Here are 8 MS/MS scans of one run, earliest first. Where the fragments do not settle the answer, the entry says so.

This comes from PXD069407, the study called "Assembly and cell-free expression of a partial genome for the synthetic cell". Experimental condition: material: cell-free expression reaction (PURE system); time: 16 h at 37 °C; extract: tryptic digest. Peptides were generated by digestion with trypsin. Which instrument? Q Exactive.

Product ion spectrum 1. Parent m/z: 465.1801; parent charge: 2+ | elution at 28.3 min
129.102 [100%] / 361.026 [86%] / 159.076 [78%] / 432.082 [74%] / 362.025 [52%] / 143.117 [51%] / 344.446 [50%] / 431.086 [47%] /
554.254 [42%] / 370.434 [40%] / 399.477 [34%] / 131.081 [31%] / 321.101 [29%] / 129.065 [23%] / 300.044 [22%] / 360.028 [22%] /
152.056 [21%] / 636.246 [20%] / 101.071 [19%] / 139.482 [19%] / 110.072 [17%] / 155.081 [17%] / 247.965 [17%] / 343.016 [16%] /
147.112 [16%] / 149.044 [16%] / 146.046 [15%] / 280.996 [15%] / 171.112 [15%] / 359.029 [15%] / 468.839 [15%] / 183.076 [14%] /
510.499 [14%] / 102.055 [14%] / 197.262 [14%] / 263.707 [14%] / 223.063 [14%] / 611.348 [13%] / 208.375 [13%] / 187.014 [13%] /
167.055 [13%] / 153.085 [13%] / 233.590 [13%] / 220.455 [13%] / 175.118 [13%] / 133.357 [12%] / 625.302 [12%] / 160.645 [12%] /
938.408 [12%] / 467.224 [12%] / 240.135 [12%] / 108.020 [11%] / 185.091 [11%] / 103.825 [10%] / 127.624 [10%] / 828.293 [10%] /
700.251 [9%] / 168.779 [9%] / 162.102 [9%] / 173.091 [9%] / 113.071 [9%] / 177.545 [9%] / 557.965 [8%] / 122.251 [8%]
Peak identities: 129.102 -> y1-H2O | 159.076 -> b2 | 131.081 -> a2 | 636.246 -> y6-CH4SO | 147.112 -> y1 | 828.293 -> y8 | 700.251 -> y6
Top candidate: TGAGMM(ox)DCK
Confidence: 50%
Competing matches: TGAGM(ox)MDCK (prob. 35%)
The fragments leave the site open.

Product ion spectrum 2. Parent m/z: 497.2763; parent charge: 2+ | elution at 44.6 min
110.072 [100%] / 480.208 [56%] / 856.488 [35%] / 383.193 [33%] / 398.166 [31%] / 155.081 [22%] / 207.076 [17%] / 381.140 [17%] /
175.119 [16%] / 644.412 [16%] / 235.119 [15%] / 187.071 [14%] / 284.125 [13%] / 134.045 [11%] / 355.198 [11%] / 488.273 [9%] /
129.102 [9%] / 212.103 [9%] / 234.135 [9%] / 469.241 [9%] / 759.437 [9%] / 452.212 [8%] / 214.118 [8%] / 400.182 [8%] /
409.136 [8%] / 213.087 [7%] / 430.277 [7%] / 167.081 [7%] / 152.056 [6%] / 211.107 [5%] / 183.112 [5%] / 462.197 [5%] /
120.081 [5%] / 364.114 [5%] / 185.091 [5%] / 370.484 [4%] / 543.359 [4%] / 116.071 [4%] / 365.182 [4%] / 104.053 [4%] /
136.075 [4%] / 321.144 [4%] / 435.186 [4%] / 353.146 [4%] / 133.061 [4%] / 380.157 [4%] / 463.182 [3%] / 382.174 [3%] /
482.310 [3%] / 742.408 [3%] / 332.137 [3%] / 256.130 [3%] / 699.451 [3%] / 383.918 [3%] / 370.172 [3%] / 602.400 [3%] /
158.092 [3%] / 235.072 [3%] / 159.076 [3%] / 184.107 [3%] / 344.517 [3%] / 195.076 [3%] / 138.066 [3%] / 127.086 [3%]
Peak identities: 110.072 -> imm H | 856.488 -> y8 | 175.119 -> y1 | 644.412 -> y6 | 235.119 -> b2 | 488.273 -> parent-H2O(2+) | 759.437 -> y7 | 430.277 -> y4 | 543.359 -> y5 | 742.408 -> y7-NH3 | 332.137 -> b3-H2O | 158.092 -> y1-NH3
Top candidate: HPDTLLAAR
Confidence: 99%

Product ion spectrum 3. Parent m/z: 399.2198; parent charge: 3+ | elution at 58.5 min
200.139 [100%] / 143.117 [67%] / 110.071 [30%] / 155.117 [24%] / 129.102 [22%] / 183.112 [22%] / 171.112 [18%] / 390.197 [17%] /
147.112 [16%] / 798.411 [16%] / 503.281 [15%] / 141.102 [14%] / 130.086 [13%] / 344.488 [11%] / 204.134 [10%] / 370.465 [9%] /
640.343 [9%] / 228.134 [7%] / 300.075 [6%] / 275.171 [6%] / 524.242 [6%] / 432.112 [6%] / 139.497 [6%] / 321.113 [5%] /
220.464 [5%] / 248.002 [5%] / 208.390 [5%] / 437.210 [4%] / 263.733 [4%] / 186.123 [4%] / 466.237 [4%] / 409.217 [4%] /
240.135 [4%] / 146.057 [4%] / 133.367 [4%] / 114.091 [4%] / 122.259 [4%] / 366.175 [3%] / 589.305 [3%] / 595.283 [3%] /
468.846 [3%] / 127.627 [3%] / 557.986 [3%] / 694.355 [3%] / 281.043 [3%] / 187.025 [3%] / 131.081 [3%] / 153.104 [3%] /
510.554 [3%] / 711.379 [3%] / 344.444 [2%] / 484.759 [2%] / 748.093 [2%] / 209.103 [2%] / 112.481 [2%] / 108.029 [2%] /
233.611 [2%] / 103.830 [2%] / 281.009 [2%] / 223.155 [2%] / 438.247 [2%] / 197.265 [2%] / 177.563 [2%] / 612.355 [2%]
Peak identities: 200.139 -> a2 | 143.117 -> IG-CO internal | 110.071 -> imm H | 129.102 -> y1-H2O | 171.112 -> IG internal | 390.197 -> y4 | 147.112 -> y1 | 798.411 -> y8 | 503.281 -> y5 | 130.086 -> y1-NH3 | 204.134 -> y2 | 640.343 -> y6 | 228.134 -> b2 | 275.171 -> y3 | 186.123 -> y2-H2O | 409.217 -> ISAH internal | 366.175 -> HID internal | 694.355 -> y7-NH3 | 711.379 -> y7 | 484.759 -> y10(2+) | 209.103 -> AH internal
Top candidate: NIGISAHIDAGK
Confidence: 99%

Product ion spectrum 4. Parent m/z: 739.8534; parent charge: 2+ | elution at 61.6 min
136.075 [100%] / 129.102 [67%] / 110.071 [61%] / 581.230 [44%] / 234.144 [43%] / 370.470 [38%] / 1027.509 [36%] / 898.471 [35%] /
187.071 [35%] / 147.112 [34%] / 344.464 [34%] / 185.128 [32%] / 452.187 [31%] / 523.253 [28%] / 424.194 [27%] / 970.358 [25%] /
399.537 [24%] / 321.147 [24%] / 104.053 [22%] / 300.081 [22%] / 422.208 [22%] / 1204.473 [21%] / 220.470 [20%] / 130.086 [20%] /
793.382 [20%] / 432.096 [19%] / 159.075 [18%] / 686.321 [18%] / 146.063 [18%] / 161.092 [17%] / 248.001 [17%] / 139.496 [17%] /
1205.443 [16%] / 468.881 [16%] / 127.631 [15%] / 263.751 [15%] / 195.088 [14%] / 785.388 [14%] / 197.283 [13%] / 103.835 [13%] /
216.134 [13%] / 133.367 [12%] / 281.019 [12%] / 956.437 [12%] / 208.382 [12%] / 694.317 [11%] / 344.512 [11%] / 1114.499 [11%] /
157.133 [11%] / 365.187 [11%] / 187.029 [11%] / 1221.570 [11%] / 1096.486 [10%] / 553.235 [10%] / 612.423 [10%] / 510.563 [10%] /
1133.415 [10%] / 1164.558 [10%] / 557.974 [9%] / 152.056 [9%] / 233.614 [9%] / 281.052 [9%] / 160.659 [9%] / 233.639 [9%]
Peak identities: 136.075 -> imm Y | 129.102 -> y1-H2O | 110.071 -> imm H | 581.230 -> b6 | 234.144 -> y2 | 1027.509 -> y9 | 898.471 -> y8 | 187.071 -> b2 | 147.112 -> y1 | 452.187 -> b5 | 523.253 -> y5 | 424.194 -> a5 | 104.053 -> imm M | 422.208 -> y4 | 130.086 -> y1-NH3 | 793.382 -> b8 | 159.075 -> a2 | 686.321 -> y6 | 195.088 -> GH internal | 785.388 -> y7 | 216.134 -> y2-H2O | 956.437 -> b9 | 694.317 -> b7 | 1114.499 -> b11 | 365.187 -> y3 | 1221.570 -> y11 | 1096.486 -> b11-H2O | 553.235 -> a6 | 1164.558 -> y10
Top candidate: DAAGHELVYTGMSK
Confidence: 99%

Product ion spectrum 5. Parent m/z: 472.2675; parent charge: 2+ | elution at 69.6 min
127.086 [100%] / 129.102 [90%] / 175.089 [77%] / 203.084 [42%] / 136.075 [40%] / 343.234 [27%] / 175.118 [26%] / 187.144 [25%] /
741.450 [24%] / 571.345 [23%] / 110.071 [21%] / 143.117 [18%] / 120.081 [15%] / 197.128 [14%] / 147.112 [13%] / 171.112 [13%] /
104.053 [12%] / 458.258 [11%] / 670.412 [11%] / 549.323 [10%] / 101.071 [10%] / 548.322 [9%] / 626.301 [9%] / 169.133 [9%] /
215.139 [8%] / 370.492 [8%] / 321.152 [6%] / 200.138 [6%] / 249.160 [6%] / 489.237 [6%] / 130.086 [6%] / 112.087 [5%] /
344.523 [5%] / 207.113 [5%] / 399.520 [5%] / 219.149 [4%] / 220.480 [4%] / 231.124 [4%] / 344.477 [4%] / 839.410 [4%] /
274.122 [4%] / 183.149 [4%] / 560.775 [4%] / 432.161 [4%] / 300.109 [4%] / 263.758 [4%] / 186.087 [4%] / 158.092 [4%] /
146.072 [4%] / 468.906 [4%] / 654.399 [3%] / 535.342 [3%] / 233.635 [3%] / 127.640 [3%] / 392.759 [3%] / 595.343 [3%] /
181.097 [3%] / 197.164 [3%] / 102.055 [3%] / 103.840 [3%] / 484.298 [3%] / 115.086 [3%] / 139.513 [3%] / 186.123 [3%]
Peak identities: 129.102 -> y1-H2O | 175.089 -> a2 | 203.084 -> b2 | 343.234 -> y3 | 741.450 -> y7 | 571.345 -> y5 | 147.112 -> y1 | 104.053 -> imm M | 458.258 -> y4 | 670.412 -> y6 | 130.086 -> y1-NH3 | 274.122 -> b3
Top candidate: AMAVIDPVK
Confidence: 99%

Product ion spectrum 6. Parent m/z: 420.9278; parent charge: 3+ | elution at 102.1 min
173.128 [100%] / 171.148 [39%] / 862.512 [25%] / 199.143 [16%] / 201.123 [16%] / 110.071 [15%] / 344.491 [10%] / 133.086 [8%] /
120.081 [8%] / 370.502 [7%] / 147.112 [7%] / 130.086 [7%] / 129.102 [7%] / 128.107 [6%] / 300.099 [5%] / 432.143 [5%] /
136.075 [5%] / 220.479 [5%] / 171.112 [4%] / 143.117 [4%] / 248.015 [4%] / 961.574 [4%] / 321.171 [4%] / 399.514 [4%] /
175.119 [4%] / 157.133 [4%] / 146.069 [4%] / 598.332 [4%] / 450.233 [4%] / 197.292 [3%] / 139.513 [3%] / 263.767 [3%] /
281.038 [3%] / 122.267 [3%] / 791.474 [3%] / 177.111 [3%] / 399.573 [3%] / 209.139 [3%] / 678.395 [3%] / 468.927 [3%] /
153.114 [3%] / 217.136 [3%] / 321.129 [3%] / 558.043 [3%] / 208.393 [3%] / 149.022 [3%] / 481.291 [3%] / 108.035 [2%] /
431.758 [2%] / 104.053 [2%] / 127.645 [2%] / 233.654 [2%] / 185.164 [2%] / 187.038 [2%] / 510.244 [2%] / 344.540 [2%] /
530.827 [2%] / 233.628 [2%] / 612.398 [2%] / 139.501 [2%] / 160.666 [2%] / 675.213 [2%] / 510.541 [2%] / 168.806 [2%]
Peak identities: 173.128 -> a2 | 171.148 -> VV-CO internal | 862.512 -> y7 | 199.143 -> VV internal | 201.123 -> b2 | 120.081 -> imm F | 147.112 -> y1 | 130.086 -> y1-NH3 | 129.102 -> y1-H2O | 171.112 -> VA internal | 143.117 -> VA-CO internal | 961.574 -> y8 | 791.474 -> y6 | 678.395 -> y5 | 481.291 -> y8(2+) | 431.758 -> y7(2+) | 530.827 -> y9(2+)
Top candidate: SIVVAIERFVK
Confidence: 99%

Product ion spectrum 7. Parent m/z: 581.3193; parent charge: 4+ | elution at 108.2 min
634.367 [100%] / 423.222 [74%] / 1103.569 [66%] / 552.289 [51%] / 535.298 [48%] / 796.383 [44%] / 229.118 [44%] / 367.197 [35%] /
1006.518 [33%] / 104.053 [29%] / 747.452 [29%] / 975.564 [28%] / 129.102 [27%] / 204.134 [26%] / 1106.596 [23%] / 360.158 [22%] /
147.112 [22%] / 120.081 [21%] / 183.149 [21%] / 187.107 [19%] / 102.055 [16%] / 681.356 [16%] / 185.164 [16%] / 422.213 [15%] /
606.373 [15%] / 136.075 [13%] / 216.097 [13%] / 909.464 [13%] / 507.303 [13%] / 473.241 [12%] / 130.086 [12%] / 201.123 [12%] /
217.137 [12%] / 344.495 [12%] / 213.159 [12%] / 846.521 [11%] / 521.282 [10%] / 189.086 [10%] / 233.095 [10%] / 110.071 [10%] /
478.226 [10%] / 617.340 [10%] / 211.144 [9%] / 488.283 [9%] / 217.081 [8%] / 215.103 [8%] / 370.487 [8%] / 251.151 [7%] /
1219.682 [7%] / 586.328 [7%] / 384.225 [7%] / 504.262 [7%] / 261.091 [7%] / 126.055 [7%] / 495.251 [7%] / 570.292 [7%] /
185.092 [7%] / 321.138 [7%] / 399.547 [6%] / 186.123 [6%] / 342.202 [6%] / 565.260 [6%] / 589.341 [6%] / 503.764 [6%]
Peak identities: 634.367 -> b6 | 423.222 -> PPID internal | 1103.569 -> y10 | 552.289 -> y10(2+) | 535.298 -> b5 | 796.383 -> y7 | 229.118 -> VE internal | 367.197 -> y3 | 1006.518 -> y9 | 104.053 -> imm M | 747.452 -> b7 | 975.564 -> b9 | 129.102 -> y1-H2O | 204.134 -> y2 | 1106.596 -> b10 | 360.158 -> VEM internal | 147.112 -> y1 | 183.149 -> LP-CO internal | 187.107 -> y2-NH3 | 102.055 -> imm E | 681.356 -> y6 | 185.164 -> LV-CO internal | 422.213 -> b4 | 606.373 -> a6 | 136.075 -> imm Y | 216.097 -> SQ internal | 909.464 -> y8 | 507.303 -> a5 | 473.241 -> IVEM internal | 130.086 -> y1-NH3 | 201.123 -> VE-CO internal | 213.159 -> LV internal | 846.521 -> b8 | 233.095 -> EM-CO internal | 110.071 -> imm H | 478.226 -> y4-NH3 | 617.340 -> b6-NH3 | 211.144 -> LP internal | 488.283 -> b9(2+) | 215.103 -> DV internal | 251.151 -> b2 | 1219.682 -> b11 | 384.225 -> NGLV internal | 504.262 -> y9(2+) 13C | 261.091 -> EM internal | 495.251 -> y4 | 186.123 -> y2-H2O | 342.202 -> IVE internal | 565.260 -> y5-NH3 | 503.764 -> y9(2+)
Top candidate: LHNGLVIVEMLPPIDVSQYGK
Confidence: 99%

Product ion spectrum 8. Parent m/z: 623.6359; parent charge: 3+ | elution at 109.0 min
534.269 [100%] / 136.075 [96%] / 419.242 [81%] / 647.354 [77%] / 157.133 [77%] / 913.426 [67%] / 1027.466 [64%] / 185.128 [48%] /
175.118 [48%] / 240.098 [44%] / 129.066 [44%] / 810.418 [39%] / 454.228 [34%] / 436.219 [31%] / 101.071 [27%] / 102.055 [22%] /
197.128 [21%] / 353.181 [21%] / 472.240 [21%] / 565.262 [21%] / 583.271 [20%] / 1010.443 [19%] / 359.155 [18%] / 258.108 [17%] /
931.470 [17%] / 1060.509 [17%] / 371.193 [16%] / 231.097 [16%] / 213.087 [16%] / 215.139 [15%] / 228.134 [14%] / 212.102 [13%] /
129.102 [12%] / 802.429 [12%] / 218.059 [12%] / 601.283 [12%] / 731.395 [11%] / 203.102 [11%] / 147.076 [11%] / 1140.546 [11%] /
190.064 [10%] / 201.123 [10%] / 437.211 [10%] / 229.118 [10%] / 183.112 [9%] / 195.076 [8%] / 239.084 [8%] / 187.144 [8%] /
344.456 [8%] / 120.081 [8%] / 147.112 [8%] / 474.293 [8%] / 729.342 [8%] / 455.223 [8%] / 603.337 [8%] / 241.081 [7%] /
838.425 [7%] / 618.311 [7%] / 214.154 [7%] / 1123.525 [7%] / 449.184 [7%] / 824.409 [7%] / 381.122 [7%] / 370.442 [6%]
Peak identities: 534.269 -> y4 | 136.075 -> imm Y | 419.242 -> y3 | 647.354 -> y5 | 913.426 -> y7 | 1027.466 -> y8 | 175.118 -> y1 | 240.098 -> b2-H2O | 810.418 -> y6 | 454.228 -> b4-H2O | 101.071 -> imm Q | 102.055 -> a1 | 197.128 -> LT-H2O internal | 353.181 -> b3-H2O | 472.240 -> b4 | 583.271 -> b5-H2O | 1010.443 -> y8-NH3 | 359.155 -> TEQ internal | 258.108 -> b2 | 371.193 -> b3 | 231.097 -> TE internal | 213.087 -> TE-H2O internal | 215.139 -> LT internal | 228.134 -> LN internal | 218.059 -> NC internal | 601.283 -> b5 | 203.102 -> TE-CO internal | 1140.546 -> y9 | 190.064 -> NC-CO internal | 201.123 -> LD-CO internal | 229.118 -> LD internal | 187.144 -> LT-CO internal | 729.342 -> b6 | 241.081 -> b2-NH3 | 1123.525 -> y9-NH3 | 824.409 -> b7-H2O | 381.122 -> NCY internal
Top candidate: EQLTEQLNCYLDLMR
Confidence: 99%
Looks chimeric with: ALEEAGAEVEVK (2+, m/z 622.82): 147.112 -> y1 | 185.128 -> b2 | 474.293 -> y4 | 603.337 -> y5 | 731.395 -> y7 | 802.429 -> y8 | 931.470 -> y9 | 1060.509 -> y10